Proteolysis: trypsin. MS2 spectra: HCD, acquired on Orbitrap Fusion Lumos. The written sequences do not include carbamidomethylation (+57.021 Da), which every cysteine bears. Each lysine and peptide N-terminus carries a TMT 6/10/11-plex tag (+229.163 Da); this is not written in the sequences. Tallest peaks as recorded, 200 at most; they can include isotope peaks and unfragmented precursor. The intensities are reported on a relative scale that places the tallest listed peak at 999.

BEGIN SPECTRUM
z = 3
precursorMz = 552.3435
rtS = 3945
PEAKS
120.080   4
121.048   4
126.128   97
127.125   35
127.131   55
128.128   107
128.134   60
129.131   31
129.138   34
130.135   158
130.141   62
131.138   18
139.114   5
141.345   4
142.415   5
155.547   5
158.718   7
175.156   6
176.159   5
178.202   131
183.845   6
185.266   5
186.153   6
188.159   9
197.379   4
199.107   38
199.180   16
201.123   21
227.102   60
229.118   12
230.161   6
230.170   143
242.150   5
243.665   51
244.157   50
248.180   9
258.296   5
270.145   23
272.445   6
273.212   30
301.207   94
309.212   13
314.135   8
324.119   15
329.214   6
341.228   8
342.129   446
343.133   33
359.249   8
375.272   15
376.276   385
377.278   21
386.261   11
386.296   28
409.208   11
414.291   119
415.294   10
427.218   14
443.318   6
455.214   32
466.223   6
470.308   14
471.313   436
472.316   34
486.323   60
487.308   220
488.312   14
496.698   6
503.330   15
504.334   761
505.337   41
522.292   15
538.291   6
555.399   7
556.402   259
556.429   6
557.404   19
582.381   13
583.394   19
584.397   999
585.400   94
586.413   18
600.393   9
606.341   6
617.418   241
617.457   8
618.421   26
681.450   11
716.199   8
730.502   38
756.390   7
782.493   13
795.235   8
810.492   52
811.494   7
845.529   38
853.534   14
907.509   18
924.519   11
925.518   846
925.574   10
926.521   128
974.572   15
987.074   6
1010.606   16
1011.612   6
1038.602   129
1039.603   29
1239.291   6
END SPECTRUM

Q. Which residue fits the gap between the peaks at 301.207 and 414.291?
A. The match is leucine or isoleucine (L/I): gap 113.084, residue mass 113.084.

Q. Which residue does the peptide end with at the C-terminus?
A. K, lysine.

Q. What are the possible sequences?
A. AIGLPEDLIQK (99%)

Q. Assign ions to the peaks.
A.
126.13 → reporter ion
127.13 → reporter ion
127.13 → reporter ion
128.13 → reporter ion
128.13 → reporter ion
129.13 → reporter ion
129.14 → reporter ion
130.14 → reporter ion
130.14 → reporter ion
131.14 → reporter ion
199.11 → int(PE-CO)
201.12 → int(DL-CO)
227.10 → int(PE)
229.12 → int(DL)
230.17 → intact tag
242.15 → int(IQ)
244.16 → y2-NH3²⁺
273.21 → a1
301.21 → b1
309.21 → y3²⁺
324.12 → int(PED-H2O)
342.13 → int(PED)
343.13 → int(PED) isotope
359.25 → y1-NH3
376.28 → y1
377.28 → y1 isotope
386.30 → a2
414.29 → b2
415.29 → b2 isotope
443.32 → a3
455.21 → int(LPED)
471.31 → b3
472.32 → b3 isotope
486.32 → y2-H2O
487.31 → y2-NH3
488.31 → y2-NH3 isotope
504.33 → y2
505.34 → y2 isotope
556.40 → a4
557.40 → a4 isotope
584.40 → b4
585.40 → b4 isotope
600.39 → y3-NH3
617.42 → y3
618.42 → y3 isotope
681.45 → b5
730.50 → y4
782.49 → a6
810.49 → b6
811.49 → b6 isotope
845.53 → y5
907.51 → b7-H2O
925.52 → b7
926.52 → b7 isotope
974.57 → y6
1010.61 → a8
1011.61 → a8 isotope
1038.60 → b8
1039.60 → b8 isotope

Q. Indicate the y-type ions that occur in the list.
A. y1, y2, y3, y4, y5 and y6.

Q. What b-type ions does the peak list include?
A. b1, b2, b3, b4, b5, b6, b7 and b8.